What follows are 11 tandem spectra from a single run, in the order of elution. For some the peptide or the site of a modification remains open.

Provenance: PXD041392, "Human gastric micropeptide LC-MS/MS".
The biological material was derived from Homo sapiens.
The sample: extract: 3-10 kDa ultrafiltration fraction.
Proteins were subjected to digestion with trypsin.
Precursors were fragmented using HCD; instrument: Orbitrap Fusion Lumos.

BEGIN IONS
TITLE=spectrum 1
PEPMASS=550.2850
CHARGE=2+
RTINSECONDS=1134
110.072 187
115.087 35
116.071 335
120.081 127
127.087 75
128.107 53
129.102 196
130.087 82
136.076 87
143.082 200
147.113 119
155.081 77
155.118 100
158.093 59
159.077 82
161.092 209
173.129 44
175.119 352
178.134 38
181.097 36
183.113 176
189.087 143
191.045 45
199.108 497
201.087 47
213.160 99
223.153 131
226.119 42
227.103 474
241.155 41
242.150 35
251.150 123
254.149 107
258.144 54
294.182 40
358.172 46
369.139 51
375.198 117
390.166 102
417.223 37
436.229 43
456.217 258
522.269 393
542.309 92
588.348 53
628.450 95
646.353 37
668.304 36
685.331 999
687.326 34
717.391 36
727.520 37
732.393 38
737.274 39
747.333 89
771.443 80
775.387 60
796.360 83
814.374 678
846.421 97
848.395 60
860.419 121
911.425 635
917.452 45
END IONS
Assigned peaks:
mz,ion
147.11,y1 +K
775.39,y6
846.42,y7 +A
917.45,y8 +A
183.11,b2 +[+26.0157]-VG
254.15,b3 +A
129.10,y1-H2O
130.09,y1-NH3
258.14,y2-NH3
155.12,a2
Best hit: [+26.0157]-VGAAEEELQK, 0.35

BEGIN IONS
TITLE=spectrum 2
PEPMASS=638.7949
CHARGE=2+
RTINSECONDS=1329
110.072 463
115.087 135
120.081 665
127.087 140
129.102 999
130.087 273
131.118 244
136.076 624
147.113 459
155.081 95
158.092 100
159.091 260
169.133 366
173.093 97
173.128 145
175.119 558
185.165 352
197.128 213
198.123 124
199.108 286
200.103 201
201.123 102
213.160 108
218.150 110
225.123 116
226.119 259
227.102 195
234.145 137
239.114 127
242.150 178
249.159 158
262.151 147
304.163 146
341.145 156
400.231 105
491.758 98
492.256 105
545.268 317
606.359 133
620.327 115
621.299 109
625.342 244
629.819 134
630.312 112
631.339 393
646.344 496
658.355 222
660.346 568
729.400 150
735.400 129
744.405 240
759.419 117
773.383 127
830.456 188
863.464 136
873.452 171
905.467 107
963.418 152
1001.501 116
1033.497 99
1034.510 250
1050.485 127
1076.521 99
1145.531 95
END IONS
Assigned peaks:
mz,ion
175.12,y1 +R
545.27,y5
658.36,y6 +I
773.38,y7 +D
1050.49,y9 +NY
227.10,b2 +[+26.0157]-AE
341.15,b3 +N
158.09,y1-NH3
199.11,a2
136.08,Imm-Y
Best hit: [+26.0157]-AENYDIPSADR, 0.85

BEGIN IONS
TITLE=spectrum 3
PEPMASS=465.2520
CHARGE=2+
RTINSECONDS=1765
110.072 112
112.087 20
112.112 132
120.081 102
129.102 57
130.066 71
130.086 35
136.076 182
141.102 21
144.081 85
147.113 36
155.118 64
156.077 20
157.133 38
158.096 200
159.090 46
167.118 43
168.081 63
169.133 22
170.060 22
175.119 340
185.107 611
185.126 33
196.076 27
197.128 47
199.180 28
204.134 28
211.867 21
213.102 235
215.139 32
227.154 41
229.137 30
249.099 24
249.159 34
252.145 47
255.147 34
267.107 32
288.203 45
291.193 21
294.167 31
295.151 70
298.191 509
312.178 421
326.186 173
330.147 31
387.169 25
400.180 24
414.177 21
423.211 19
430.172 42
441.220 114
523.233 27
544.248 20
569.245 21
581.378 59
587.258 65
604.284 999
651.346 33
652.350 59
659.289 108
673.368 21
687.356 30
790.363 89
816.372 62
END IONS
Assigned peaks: no assignments
Best hit: no reliable match

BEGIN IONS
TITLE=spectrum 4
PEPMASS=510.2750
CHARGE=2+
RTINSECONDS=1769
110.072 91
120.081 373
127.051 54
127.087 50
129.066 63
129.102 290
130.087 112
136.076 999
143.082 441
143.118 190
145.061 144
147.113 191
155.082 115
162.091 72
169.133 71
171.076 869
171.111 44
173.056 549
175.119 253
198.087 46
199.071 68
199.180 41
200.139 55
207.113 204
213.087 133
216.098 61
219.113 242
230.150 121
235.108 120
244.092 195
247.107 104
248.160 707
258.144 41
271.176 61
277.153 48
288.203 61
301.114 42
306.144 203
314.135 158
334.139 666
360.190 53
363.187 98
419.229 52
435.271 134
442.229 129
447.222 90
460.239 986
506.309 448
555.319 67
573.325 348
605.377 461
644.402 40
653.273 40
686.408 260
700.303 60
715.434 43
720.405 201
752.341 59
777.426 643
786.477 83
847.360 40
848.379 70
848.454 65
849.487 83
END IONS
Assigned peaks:
mz,ion
147.11,y1 +K
248.16,y2 +T
363.19,y3 +D
460.24,y4 +P
573.33,y5 +L
686.41,y6 +L
171.08,b2 +[+26.0157]-SG
334.14,b3 +Y
447.22,b4 +L
129.10,y1-H2O
130.09,y1-NH3
230.15,y2-H2O
442.23,y4-H2O
555.32,y5-H2O
143.08,a2
306.14,a3
419.23,a4
213.09,PD internal
277.15,YL internal
314.14,PDT internal
136.08,Imm-Y
Best hit: [+26.0157]-SGYLLPDTK, 0.85

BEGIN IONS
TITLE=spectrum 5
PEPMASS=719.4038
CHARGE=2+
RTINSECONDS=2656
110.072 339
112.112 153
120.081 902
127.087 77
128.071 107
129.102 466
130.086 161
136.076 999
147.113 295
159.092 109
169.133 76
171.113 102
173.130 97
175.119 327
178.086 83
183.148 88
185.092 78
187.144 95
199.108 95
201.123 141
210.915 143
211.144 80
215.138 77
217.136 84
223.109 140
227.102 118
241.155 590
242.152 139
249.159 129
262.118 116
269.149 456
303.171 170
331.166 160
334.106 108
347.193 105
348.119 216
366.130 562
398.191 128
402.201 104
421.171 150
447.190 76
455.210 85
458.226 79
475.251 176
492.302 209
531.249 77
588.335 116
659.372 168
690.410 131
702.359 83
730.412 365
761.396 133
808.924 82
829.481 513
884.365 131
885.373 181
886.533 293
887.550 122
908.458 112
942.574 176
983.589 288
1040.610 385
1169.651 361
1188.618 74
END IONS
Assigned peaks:
mz,ion
175.12,y1 +R
690.41,y6
886.53,y8 +PV
983.59,y9 +P
492.30,y9^2
1040.61,y10 +G
1169.65,y11 +E
269.15,b2 +[+26.0157]-LE
398.19,b3 +E
455.21,b4 +G
112.11,a1
241.16,a2
Best hit: [+26.0157]-LEEGPPVTTVLTR, 0.75

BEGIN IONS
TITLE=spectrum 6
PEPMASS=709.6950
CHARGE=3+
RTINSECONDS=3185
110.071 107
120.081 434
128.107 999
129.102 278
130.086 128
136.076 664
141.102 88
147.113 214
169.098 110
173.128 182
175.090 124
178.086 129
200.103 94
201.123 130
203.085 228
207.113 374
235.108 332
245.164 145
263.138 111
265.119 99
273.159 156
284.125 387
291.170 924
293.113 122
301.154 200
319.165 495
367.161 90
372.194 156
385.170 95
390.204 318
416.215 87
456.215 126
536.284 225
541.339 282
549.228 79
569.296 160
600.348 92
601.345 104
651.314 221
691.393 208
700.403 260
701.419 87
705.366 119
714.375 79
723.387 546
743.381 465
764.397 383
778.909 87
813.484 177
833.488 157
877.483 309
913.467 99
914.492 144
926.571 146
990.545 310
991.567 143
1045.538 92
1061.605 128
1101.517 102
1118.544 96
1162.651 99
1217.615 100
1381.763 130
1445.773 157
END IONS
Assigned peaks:
mz,ion
147.11,y1 +K
536.28,y4 +NM[+15.9949]K
651.31,y5 +D
764.40,y6 +L
877.48,y7 +L
1061.61,y9 +AL
1162.65,y10 +T
1445.77,y13 +PAD
723.39,y13^2
319.17,b2 +[+42.0106]-LY
390.20,b3 +A
129.10,y1-H2O
130.09,y1-NH3
700.40,y6-CH4SO
813.48,y7-CH4SO
926.57,y8-CH4SO
1381.76,y13-CH4SO
691.39,y13-CH4SO^2
714.38,y13-H2O^2
778.91,y14-H2O^2
301.15,b2-H2O
372.19,b3-H2O
128.11,a1
291.17,a2
141.10,PA-CO internal
169.10,PA internal
207.11,YA-CO internal
235.11,YA internal
265.12,YE-CO internal
284.13,PAD internal
293.11,YE internal
385.17,PADT internal
569.30,PADTAL internal
136.08,Imm-Y
Best hit: [+42.0106]-LYAYEPADTALLLDNM[+15.9949]KK, 0.80

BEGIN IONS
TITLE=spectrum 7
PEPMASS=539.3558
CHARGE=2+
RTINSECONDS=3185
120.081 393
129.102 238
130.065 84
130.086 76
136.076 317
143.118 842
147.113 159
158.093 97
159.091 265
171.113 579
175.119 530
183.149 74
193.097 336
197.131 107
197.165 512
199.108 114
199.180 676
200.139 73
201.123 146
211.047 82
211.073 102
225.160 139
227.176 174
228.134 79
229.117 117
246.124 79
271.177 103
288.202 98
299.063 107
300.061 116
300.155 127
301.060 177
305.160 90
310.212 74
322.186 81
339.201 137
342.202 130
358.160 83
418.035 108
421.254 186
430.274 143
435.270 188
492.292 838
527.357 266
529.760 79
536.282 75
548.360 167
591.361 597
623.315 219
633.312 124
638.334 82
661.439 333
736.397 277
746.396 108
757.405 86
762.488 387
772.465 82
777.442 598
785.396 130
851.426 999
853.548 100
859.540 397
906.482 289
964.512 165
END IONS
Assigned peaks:
mz,ion
147.11,y1 +K
527.36,y5
853.55,y8 +NIV
225.16,b2 +[+26.0157]-VV
339.20,b3 +N
129.10,y1-H2O
130.09,y1-NH3
200.14,y2-H2O
201.12,y2-NH3
197.17,a2
Best hit: [+26.0157]-VVNIVPVIAK, 0.35

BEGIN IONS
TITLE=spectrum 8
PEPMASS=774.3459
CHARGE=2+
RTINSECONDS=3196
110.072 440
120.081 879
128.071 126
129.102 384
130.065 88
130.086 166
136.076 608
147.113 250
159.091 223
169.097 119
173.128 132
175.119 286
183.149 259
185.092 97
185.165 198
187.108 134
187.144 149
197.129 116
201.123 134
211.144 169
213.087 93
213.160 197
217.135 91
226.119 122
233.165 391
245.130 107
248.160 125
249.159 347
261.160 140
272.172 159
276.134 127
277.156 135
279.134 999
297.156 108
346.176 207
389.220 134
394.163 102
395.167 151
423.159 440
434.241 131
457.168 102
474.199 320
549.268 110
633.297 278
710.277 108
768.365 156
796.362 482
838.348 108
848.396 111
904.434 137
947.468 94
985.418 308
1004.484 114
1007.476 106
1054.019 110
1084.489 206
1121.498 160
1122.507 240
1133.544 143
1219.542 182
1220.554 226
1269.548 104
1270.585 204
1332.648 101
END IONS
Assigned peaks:
mz,ion
279.13,y2 +PY
394.16,y3 +D
423.16,b4
633.30,b6 +PL
796.36,b7 +Y
1269.55,b11
395.17,a4
768.37,a7
474.20,PFND internal
110.07,Imm-H
120.08,Imm-F
136.08,Imm-Y
Best hit: [+42.0106]-DAGHPLYPFNDPY, 0.35

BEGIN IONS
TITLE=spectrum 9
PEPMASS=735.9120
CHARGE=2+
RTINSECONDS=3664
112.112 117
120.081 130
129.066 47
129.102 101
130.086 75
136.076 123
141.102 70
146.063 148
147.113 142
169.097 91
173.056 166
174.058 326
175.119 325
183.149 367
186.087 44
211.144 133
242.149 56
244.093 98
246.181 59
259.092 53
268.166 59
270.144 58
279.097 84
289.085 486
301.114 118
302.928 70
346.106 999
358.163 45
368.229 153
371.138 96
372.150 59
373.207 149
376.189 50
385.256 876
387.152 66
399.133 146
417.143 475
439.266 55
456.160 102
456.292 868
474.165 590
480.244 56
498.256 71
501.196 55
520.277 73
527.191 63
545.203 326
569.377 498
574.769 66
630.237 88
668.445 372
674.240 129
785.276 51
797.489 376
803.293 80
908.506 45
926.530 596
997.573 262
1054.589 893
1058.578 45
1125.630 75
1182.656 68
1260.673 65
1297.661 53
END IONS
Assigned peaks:
mz,ion
147.11,y1 +K
373.21,y3 +PE
520.28,y4 +F
1260.67,y11
211.14,b2 +[+26.0157]-AL
268.17,b3 +G
498.26,b5 +TE
129.10,y1-H2O
130.09,y1-NH3
480.24,b5-H2O
183.15,a2
120.08,Imm-F
Best hit: [+26.0157]-ALGTEVIQLFPEK, 0.35

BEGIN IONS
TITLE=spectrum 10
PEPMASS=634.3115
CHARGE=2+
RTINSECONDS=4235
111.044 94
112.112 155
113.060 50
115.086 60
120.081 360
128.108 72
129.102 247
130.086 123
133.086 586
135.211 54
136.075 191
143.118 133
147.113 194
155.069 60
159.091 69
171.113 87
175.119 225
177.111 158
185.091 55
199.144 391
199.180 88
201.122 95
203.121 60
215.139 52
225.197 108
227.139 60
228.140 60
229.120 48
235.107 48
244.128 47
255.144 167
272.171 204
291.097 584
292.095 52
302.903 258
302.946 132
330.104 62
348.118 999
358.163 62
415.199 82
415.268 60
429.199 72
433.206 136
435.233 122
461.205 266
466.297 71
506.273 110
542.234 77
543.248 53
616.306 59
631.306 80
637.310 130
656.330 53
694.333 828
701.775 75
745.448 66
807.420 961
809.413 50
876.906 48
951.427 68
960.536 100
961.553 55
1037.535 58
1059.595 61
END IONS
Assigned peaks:
mz,ion
175.12,y1 +R
272.17,y2 +P
435.23,y3 +Y
506.27,y4 +A
637.31,y5 +M
694.33,y6 +G
807.42,y7 +L
291.10,b2 +[+27.9949]-FD
348.12,b3 +G
461.21,b4 +I
631.31,b6 +LG
255.14,y2-NH3
330.10,b3-H2O
433.21,a4
143.12,GI-CO internal
171.11,GI internal
235.11,AY internal
120.08,Imm-F
136.08,Imm-Y
Best hit: [+27.9949]-FDGILGMAYPR, 0.85

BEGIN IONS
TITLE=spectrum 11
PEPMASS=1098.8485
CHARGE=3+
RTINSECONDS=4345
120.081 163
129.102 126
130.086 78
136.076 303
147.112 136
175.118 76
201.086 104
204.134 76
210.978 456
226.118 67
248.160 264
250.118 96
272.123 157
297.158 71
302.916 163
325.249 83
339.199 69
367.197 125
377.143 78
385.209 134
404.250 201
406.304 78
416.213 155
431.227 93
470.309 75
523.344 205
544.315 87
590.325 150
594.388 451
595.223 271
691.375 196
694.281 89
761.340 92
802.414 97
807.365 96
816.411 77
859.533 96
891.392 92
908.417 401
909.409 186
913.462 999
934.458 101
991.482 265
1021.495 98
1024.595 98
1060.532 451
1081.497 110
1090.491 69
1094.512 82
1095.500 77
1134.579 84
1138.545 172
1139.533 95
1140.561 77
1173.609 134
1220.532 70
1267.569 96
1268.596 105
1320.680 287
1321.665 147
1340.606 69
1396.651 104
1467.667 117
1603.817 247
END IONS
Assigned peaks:
mz,ion
147.11,y1 +K
248.16,y2 +T
404.25,y4 +GV
590.33,y5 +W
691.38,y6 +T
934.46,y8 +NE
991.48,y9 +G
1138.55,y10 +F
1467.67,y13 +AEE
1267.57,y22^2
272.12,b3 +[+26.0157]-SGT
385.21,b4 +I
761.34,b7 +FDN
908.42,b8 +F
1021.50,b9 +L
1134.58,b10 +I
129.10,y1-H2O
130.09,y1-NH3
802.41,y7-H2O
807.37,y14-NH3^2
367.20,b4-H2O
891.39,b8-NH3
377.14,FDN internal
120.08,Imm-F
136.08,Imm-Y
Best hit: [+26.0157]-SGTIFDNFLITNDEAYAEEFGNETWGVTK, 0.70